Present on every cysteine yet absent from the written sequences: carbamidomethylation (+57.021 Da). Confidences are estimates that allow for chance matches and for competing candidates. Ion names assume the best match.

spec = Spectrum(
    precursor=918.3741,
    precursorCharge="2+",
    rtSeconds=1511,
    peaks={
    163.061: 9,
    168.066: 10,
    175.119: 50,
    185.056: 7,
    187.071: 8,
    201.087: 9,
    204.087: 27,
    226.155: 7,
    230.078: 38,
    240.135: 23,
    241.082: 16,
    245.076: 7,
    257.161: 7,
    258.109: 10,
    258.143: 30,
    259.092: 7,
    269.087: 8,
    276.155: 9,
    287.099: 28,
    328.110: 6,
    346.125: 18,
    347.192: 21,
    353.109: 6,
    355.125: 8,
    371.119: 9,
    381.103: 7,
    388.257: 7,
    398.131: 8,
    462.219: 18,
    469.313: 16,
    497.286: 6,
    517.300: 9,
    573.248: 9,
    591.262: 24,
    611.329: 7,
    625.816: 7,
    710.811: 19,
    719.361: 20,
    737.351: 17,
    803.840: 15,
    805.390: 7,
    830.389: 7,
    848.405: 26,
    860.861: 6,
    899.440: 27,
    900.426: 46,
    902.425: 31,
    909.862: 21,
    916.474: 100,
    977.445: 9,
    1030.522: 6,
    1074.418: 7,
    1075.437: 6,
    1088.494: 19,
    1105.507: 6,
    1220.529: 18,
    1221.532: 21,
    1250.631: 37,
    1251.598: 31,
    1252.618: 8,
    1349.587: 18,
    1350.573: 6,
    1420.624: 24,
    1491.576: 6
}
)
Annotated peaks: 276.16 is y2+; 347.19 is y3+; 462.22 is y4+; 591.26 is y5+; 719.36 is y6+; 848.41 is y7+; 977.45 is y8+; 1105.51 is y9+; 1220.53 is y10+; 1349.59 is y11+; 1420.62 is y12+; 710.81 is y12++; 803.84 is y14++; 860.86 is y15++; 230.08 is b2+; 287.10 is b3+; 258.14 is y2-H2O+; 573.25 is y5-H2O+; 830.39 is y7-H2O+; 269.09 is b3-H2O+; 398.13 is b4-H2O+; 909.86 is prec-NH3++; 258.11 is internal GEA; 1221.53 is y10+ isotope
Likeliest peptide: DNGEAEDQEEKEDAEK
Assignment confidence: 99%
Not ruled out: none found
Chemical formula: C71H110N20O37 | Precursor error: -0.2 ppm | Backbone bonds with an ion: 14 of 15 | Neutral mass: 1834.734 Da

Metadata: Sample: Homo sapiens. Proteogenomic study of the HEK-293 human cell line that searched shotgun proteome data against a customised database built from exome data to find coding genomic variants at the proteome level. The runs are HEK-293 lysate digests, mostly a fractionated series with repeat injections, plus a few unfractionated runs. Recorded for this sample: strain: HEK-293; material: cells; method: Q Exactive shotgun LC-MS/MS. enzyme=trypsin. MS2 fragmentation method: HCD.